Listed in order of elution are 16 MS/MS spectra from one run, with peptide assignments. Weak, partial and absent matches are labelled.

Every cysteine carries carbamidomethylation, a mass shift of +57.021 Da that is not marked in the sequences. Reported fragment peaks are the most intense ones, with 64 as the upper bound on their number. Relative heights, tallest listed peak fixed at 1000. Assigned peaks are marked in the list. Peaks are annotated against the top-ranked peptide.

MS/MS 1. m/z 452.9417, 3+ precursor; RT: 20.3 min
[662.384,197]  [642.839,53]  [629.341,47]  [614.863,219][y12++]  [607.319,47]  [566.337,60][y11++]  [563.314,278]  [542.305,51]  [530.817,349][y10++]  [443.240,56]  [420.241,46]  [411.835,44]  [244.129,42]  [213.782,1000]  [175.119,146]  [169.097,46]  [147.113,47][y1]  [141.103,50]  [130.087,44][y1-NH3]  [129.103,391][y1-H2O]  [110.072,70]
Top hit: KPAPPRPKPPSGK
Match confidence: 0.90
Modified residues: none
Formula: C62H105N19O15
Error: -0.4 ppm
Share of listed intensity explained: 34%
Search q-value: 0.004
Observed mass: 1355.803 Da

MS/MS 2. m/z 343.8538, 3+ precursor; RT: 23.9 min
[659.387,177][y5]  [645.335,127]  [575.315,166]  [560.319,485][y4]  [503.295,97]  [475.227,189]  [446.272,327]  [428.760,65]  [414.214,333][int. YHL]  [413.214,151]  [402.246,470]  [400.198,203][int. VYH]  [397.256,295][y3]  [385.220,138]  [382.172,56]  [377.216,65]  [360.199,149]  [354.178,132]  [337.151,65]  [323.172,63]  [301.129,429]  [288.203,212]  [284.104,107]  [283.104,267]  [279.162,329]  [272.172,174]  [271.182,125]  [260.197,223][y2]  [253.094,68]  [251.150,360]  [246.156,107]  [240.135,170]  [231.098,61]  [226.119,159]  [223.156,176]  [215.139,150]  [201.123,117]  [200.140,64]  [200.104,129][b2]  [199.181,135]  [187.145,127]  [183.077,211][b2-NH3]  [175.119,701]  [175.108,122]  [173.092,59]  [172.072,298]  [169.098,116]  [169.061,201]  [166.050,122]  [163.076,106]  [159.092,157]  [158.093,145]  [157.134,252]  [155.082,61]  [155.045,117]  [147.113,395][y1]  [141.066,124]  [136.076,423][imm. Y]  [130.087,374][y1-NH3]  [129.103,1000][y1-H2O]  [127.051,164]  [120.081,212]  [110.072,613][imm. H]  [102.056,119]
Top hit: AQGNVYHLK
Match confidence: 0.95
Modified residues: none
Formula: C46H72N14O13
Error: -0.7 ppm
Share of listed intensity explained: 36%
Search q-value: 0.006
Observed mass: 1028.540 Da

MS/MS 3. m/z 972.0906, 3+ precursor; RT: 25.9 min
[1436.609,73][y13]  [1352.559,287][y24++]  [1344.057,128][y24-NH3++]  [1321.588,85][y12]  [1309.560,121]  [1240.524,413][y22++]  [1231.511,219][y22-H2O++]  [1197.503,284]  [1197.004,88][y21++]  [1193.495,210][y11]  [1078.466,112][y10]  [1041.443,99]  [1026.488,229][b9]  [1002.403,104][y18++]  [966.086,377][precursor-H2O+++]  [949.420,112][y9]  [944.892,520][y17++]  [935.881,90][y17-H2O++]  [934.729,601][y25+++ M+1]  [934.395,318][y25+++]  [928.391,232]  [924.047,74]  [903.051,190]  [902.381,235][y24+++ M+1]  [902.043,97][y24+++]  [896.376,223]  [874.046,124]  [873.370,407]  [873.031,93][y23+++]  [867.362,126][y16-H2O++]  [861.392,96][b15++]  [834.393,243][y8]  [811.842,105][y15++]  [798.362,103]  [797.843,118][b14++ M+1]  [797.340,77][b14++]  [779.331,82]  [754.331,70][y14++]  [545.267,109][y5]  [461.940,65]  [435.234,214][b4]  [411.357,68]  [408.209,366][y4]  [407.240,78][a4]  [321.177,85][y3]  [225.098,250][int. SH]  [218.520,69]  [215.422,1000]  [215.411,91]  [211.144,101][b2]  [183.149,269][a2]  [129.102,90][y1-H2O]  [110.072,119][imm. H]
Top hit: LPSHSFEIDHEDADKDEDTTSHSSSK
Match confidence: 0.99
Modified residues: none
Formula: C120H180N34O51
Error: -1.3 ppm
Share of listed intensity explained: 68%
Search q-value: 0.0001
Observed mass: 2913.250 Da

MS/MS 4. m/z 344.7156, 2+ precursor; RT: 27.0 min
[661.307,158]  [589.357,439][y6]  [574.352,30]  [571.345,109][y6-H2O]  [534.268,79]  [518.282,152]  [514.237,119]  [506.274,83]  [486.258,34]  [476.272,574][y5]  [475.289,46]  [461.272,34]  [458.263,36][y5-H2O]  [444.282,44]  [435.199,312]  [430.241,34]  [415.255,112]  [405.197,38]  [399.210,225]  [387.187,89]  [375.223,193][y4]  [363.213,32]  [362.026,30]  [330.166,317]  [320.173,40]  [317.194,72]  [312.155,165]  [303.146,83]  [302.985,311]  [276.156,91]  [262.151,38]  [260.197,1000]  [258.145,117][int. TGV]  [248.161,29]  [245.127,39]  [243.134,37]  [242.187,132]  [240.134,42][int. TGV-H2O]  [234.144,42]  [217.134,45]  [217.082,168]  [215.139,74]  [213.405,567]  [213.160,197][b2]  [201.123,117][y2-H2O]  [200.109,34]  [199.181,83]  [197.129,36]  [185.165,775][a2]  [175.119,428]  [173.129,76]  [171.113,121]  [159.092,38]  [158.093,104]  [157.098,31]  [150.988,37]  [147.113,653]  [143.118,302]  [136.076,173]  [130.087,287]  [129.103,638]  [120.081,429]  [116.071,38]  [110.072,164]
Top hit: VLTGVVT
Match confidence: 0.50
Other candidates: anything else [0.50]
Observed mass: 687.417 Da

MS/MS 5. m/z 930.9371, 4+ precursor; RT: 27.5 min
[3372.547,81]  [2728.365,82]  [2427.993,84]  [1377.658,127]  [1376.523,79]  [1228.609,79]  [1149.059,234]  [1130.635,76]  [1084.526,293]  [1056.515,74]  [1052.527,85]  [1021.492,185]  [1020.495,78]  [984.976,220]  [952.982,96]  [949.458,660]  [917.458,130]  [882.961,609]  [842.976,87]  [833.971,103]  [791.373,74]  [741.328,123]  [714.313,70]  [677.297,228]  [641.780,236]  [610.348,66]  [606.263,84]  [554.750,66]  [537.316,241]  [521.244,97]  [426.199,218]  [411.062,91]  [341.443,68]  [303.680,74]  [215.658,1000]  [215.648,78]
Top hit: no peptide assigned
Observed mass: 3719.719 Da

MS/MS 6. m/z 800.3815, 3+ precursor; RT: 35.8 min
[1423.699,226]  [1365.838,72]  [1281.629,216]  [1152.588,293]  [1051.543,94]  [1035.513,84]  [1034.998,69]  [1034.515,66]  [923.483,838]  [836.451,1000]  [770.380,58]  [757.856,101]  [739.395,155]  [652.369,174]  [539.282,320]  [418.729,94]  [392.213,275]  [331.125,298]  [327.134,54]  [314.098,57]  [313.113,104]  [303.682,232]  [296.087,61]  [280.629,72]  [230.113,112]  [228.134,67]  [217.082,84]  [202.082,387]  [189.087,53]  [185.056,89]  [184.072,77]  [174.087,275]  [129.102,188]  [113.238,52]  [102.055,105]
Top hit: no confident match
Observed mass: 2398.123 Da
Part of the spectrum fits: NSESESNKVAAETQSPSLFGSTK, charge 3, m/z 800.05; its peaks: b2 at 202.082; b3 at 331.125; y4 at 392.213; y5 at 539.282; y6 at 652.369; y7 at 739.395; y8 at 836.451; y9 at 923.483; y10 at 1051.543; y11 at 1152.588; y12 at 1281.629; y14 at 1423.699

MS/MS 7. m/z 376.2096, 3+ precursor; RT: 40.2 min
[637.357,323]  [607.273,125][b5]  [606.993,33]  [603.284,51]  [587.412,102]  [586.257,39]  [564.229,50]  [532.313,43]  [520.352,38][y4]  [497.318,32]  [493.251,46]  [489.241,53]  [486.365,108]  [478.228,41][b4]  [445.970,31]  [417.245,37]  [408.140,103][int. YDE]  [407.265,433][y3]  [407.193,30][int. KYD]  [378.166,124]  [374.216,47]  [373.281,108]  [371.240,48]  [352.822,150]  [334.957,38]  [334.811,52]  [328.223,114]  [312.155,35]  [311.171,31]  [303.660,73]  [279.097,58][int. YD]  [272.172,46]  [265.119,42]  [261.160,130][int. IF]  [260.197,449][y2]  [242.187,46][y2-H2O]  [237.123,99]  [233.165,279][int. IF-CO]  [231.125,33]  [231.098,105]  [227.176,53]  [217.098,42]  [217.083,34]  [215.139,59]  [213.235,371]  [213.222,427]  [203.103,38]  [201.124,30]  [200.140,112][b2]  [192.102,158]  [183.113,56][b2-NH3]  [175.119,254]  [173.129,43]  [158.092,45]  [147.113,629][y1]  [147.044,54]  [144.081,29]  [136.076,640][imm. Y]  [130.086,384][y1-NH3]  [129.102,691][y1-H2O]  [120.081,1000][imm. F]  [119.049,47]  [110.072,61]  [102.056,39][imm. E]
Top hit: AKYDEIFLK
Match confidence: 0.95
Modified residues: none
Formula: C54H83N11O15
Error: -0.0 ppm
Share of listed intensity explained: 58%
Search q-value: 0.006
Observed mass: 1125.607 Da

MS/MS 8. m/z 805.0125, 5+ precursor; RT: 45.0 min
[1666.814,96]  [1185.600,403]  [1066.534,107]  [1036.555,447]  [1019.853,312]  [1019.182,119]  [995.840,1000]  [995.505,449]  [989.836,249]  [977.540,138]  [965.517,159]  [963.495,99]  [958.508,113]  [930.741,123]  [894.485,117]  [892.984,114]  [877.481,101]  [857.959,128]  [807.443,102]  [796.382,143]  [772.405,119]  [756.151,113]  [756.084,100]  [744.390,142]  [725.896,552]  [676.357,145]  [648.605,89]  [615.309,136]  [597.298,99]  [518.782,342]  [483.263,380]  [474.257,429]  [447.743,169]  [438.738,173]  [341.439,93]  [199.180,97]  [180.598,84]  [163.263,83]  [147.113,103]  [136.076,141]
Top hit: unidentified
Observed mass: 4020.026 Da

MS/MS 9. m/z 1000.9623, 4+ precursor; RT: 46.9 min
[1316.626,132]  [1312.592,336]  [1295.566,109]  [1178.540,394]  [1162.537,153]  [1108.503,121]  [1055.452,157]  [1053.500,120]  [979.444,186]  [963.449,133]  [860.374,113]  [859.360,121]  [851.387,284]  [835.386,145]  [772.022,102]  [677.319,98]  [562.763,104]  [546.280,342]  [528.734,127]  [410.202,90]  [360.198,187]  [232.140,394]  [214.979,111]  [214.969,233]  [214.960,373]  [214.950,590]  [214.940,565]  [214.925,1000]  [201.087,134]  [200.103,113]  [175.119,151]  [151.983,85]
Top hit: none found
Observed mass: 3999.820 Da

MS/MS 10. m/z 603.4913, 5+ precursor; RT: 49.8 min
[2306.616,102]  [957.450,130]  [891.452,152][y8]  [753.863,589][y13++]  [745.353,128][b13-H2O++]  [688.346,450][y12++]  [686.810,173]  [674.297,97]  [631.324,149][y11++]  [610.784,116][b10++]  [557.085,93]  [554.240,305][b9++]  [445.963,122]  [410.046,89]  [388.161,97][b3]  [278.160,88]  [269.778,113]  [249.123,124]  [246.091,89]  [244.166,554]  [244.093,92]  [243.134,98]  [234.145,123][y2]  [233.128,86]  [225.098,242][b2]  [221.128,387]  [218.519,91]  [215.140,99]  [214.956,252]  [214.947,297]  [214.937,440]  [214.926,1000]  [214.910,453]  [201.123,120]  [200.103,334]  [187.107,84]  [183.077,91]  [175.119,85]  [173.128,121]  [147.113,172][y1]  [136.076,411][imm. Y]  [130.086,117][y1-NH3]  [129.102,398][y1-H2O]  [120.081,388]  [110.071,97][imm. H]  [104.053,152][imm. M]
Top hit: SHYKDM[Oxidation]LSELSTVMNEQITGRDDLSK
Match confidence: 0.90
Modified residues: oxidation on M6
Formula: C125H205N35O47S2
Error: +1.1 ppm
Share of listed intensity explained: 37%
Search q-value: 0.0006
Observed mass: 3012.420 Da

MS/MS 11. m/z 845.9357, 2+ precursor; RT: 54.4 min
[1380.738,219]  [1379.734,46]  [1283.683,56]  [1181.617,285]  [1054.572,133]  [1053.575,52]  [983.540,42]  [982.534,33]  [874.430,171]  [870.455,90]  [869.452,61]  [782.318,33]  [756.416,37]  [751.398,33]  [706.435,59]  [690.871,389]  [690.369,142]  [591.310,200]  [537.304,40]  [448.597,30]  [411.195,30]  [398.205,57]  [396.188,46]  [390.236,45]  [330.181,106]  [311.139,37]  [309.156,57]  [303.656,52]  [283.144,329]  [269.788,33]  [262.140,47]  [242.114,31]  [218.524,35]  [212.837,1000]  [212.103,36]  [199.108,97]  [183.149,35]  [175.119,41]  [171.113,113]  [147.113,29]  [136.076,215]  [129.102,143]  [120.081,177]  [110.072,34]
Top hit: no peptide assigned
Observed mass: 1689.857 Da

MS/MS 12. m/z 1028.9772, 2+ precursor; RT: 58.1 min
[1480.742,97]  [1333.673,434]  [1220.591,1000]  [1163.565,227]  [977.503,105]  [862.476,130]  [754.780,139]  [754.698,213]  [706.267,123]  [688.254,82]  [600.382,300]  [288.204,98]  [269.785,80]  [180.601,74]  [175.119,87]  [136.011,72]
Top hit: unidentified
Observed mass: 2055.940 Da

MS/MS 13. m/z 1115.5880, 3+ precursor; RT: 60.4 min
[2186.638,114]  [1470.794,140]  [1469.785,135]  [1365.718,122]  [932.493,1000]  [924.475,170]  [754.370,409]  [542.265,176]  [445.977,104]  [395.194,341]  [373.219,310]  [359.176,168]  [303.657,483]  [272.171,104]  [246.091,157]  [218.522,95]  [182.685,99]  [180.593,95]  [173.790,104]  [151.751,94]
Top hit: unidentified
Observed mass: 3343.742 Da

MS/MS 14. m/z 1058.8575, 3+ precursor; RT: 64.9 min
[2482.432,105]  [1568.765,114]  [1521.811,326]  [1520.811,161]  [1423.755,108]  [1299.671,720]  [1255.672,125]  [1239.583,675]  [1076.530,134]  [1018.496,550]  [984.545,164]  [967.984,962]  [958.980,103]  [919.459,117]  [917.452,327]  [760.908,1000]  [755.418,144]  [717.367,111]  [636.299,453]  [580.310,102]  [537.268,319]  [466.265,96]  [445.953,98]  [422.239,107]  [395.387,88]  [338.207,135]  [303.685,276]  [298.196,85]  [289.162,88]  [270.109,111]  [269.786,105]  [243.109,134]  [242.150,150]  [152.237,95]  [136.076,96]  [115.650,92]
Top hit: unknown
Observed mass: 3173.551 Da
Part of the spectrum fits: KSDLFQEDLYPPTAGPDPALTAEEWLGGR, charge 3, m/z 1058.52; its peaks: y3 at 289.162; y6 at 717.367; y8 at 917.452; y9 at 1018.496; b9 at 1076.530; b10 at 1239.583; y12 at 1299.671; y15 at 1568.765

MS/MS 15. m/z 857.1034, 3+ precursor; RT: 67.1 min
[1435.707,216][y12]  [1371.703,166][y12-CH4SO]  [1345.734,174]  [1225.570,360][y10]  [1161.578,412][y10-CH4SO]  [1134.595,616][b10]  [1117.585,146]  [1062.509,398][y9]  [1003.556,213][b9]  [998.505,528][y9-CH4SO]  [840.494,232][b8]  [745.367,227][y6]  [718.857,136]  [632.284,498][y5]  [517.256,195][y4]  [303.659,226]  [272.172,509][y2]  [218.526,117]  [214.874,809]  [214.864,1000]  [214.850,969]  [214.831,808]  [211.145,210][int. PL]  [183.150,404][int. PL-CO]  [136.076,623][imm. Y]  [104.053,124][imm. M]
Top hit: KQAQIASLYMPLYGM[Oxidation]LLDNMPR
Match confidence: 0.90
Modified residues: oxidation on M15
Formula: C114H185N29O32S3
Error: -0.7 ppm
Share of listed intensity explained: 57%
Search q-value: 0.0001
Observed mass: 2568.288 Da

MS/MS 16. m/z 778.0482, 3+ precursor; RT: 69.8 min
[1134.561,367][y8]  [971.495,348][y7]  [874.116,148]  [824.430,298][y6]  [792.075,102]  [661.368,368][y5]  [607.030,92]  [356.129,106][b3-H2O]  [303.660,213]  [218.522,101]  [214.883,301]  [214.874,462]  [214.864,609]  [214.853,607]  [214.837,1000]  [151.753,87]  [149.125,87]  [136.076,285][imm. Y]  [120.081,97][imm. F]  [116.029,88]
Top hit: EPM[Oxidation]IGVNQELAYFYPELFR
Match confidence: 0.60
Other candidates: anything else [0.40]
Observed mass: 2331.123 Da

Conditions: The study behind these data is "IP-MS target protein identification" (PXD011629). Proteolytic enzyme: trypsin. Fragmentation was done with HCD.